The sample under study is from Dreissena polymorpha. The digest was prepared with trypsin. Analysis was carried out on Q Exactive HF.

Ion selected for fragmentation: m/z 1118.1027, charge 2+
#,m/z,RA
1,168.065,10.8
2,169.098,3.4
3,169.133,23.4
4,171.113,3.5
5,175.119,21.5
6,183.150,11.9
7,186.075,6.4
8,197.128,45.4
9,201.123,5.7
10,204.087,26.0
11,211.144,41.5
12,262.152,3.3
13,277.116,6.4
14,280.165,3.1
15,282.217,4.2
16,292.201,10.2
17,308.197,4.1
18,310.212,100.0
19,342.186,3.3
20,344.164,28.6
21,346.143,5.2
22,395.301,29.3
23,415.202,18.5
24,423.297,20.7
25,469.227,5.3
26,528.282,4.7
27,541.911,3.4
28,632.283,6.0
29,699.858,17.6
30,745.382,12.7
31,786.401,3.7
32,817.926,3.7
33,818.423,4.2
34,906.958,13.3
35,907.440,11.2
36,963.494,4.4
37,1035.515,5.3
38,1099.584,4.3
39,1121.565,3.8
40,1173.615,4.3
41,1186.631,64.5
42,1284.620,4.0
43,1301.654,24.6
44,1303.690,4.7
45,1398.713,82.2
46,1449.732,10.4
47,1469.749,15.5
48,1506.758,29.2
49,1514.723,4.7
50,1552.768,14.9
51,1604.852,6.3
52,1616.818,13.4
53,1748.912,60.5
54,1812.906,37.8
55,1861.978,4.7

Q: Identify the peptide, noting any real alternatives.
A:
* IPVLPVM(+15.99)APN(+0.98)SQLLLYYMR | 98%

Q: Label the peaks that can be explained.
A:
169.098: internal AP
169.133: internal PV-CO
175.119: y_1
183.150: a_2
197.128: internal PV
211.144: b_2
282.217: a_3
292.201: b_3-H2O
310.212: b_3
344.164: internal PVM(+15.99)
395.301: a_4
415.202: internal PVM(+15.99)A
423.297: b_4
469.227: y_3
632.283: y_4
699.858: y_11(2+)
906.958: y_15(2+)
963.494: y_16(2+)
1186.631: y_9
1284.620: y_10-NH3
1301.654: y_10
1398.713: y_11
1469.749: y_12
1748.912: y_15-CH4SO
1812.906: y_15

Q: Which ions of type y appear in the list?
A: y1, y3, y4, y9, y10, y11, y12, y15 and y16.

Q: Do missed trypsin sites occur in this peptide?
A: Zero missed sites.